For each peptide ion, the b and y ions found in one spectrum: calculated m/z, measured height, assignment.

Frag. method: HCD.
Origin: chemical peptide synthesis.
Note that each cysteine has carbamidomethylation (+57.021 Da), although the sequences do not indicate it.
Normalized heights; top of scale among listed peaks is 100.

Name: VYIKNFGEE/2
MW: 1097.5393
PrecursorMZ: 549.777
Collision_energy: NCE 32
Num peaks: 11
148.060 47 y1
263.139 49 b2
376.223 5 b3
481.193 5 y4
595.236 14 y5
723.331 60 y6
765.429 4 b6
822.451 9 b7
836.415 100 y7
951.493 10 b8
999.478 24 y8

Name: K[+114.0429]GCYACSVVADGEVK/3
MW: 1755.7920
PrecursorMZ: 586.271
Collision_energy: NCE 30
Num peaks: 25
147.113 6 y1
246.181 12 y2
300.167 1 b2
312.134 2 b4++
347.652 17 b5++
359.193 4 y7++
408.727 1 y8++
427.668 3 b6++
432.245 16 y4
460.197 6 b3
471.184 4 b7++
520.718 1 b8++
532.258 2 y10++
547.272 22 y5
618.309 66 y6
623.261 20 b4
694.298 30 b5
717.378 100 y7
729.324 3 y13++
816.446 14 y8
854.328 9 b6
903.478 20 y9
941.360 19 b7
1040.429 13 b8
1063.509 4 y10

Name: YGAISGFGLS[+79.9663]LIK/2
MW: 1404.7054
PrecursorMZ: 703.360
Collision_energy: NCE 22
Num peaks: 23
147.113 10 y1
221.092 16 b2
260.197 5 y2
292.129 48 b3
373.281 2 y3
405.213 35 b4
492.245 15 b5
540.279 9 y4
549.267 4 b6
557.799 6 y10++
593.318 7 y11++
621.828 3 y12++
653.363 2 y5
696.335 10 b7
710.385 20 y6
857.453 13 y7
866.441 6 b9
914.475 39 y8
1001.507 100 y9
1114.591 21 y10
1185.628 4 y11
1242.649 6 y12
1259.607 6 b12

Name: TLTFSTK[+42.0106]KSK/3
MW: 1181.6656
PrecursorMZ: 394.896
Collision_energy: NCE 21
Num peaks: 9
215.139 12 b2
234.145 1 y2
360.716 4 y6++
434.250 10 y7++
484.774 100 y8++
541.316 12 y9++
633.393 2 y5
720.425 15 y6
867.493 1 y7

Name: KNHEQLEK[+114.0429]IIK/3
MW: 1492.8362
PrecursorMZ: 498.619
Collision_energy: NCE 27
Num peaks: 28
147.113 69 y1
243.145 4 b2
255.127 11 b4++
260.197 36 y2
308.213 3 y4++
319.156 52 b5++
372.734 4 y5++
373.281 21 y3
375.698 59 b6++
380.204 29 b3
429.276 17 y6++
440.220 42 b7++
509.247 16 b4
557.827 7 y8++
561.289 43 b8++
615.419 83 y4
617.831 60 b9++
626.356 26 y9++
637.305 28 b5
674.373 50 b10++
683.378 58 y10++
744.461 100 y5
750.389 10 b6
857.545 58 y6
879.432 13 b7
985.604 8 y7
1114.647 4 y8
1121.570 3 b8

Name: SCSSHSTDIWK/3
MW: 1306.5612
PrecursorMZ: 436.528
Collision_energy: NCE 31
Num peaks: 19
147.113 100 y1
248.070 43 b2
280.100 7 b5++
333.192 75 y2
335.102 4 b3
431.653 5 b8++
443.725 84 y7++
446.276 31 y3
487.241 30 y8++
530.757 80 y9++
559.193 6 b5
561.303 19 y4
610.772 46 y10++
662.351 23 y5
749.383 72 y6
862.300 13 b8
886.442 11 y7
973.474 6 y8
975.384 5 b9